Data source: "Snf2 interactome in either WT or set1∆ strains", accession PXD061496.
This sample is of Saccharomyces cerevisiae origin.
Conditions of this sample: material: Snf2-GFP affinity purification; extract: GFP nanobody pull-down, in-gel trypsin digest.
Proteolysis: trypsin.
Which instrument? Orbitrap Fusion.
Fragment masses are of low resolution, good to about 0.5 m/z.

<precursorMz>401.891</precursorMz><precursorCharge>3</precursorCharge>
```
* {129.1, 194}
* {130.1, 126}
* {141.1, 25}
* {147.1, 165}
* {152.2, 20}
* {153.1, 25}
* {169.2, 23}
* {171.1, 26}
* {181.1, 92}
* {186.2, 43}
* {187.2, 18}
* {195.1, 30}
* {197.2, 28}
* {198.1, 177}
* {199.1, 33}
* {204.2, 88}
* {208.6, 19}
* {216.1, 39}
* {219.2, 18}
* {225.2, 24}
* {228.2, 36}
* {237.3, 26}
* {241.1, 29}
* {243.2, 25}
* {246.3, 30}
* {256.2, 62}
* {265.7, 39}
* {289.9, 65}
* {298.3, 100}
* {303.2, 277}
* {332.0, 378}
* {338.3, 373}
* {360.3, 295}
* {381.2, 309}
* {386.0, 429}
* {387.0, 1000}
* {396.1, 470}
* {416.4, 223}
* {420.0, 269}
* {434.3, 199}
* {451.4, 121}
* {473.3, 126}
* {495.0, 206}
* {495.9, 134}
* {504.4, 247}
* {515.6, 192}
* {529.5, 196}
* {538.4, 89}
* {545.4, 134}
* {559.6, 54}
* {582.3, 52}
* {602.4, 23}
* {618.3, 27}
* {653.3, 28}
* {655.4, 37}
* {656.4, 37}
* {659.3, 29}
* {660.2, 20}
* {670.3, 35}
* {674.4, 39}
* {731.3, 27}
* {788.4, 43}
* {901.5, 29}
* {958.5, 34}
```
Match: SKKE(+57.02)EELGVK
ID confidence: long shot
Close rivals: SKKEE(+57.02)ELGVK (long shot); SKK(+57.02)EEELGVK (long shot)
The site of the modification is ambiguous.
Precursor neutral mass: 1202.651 Da
Matched peaks (first sequence):
129.1	y1-H2O
147.1	y1
198.1	b2-H2O
216.1	b2
228.2	y2-H2O
246.3	y2
265.7	b4++
303.2	y3
386.0	b6-H2O++
396.1	parent-H2O+++
416.4	y4
451.4	b7++
495.0	y8++
529.5	b9++
545.4	y5
659.3	b5
674.4	y6
788.4	b6
901.5	b7
958.5	b8